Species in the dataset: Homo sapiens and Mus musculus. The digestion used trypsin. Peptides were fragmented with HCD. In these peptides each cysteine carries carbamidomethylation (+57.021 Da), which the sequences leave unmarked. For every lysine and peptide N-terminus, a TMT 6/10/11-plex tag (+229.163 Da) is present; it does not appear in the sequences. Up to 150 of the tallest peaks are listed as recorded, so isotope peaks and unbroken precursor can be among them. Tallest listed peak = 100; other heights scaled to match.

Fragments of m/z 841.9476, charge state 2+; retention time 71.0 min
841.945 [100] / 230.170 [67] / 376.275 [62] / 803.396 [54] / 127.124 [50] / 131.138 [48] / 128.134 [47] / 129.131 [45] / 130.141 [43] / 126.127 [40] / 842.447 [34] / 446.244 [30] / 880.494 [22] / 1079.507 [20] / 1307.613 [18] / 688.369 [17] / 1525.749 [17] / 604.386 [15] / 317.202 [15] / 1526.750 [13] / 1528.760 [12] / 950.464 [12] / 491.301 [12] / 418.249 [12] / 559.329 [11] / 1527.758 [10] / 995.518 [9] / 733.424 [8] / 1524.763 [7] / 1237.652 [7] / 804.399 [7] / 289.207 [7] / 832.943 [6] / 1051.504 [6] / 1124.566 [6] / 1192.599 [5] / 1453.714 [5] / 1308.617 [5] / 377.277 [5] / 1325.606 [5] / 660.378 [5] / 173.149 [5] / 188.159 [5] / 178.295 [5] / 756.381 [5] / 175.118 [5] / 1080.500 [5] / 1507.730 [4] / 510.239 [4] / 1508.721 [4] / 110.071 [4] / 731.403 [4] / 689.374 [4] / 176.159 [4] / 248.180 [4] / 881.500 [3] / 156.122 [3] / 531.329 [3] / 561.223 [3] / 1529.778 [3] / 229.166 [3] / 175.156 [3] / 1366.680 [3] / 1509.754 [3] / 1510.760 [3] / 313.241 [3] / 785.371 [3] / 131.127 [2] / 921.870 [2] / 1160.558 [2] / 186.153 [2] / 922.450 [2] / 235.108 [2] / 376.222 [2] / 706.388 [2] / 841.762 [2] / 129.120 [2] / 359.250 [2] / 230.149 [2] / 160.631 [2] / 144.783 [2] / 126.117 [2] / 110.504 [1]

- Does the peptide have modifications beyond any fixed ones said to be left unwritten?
  None.

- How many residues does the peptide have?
  Its length is 10 residues.

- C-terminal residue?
  Residue: lysine (K).

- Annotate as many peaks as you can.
  126.117 is reporter ion, 126.127 is reporter ion, 127.124 is reporter ion, 128.134 is reporter ion, 129.131 is reporter ion, 130.141 is reporter ion, 131.138 is reporter ion, 230.170 is whole tag, 289.207 is a1+, 317.202 is b1+, 359.250 is y1-NH3+, 376.275 is y1+, 377.277 is y1+ isotope, 418.249 is a2+, 446.244 is b2+, 491.301 is y2+, 531.329 is a3+, 559.329 is b3+, 604.386 is y3+, 660.378 is a4+, 688.369 is b4+, 689.374 is b4+ isotope, 733.424 is y4+, 803.396 is b5+, 804.399 is b5+ isotope, 832.943 is p-H2O++, 841.945 is p++, 842.447 is p++ isotope, 880.494 is y5+, 881.500 is y5+ isotope, 950.464 is b6+, 995.518 is y6+, 1079.507 is b7+, 1124.566 is y7+, 1192.599 is b8+, 1237.652 is y8+, 1307.613 is b9+, 1308.617 is b9+ isotope, 1366.680 is y9+

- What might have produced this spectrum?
  SELEDFELDK (confidence 99%)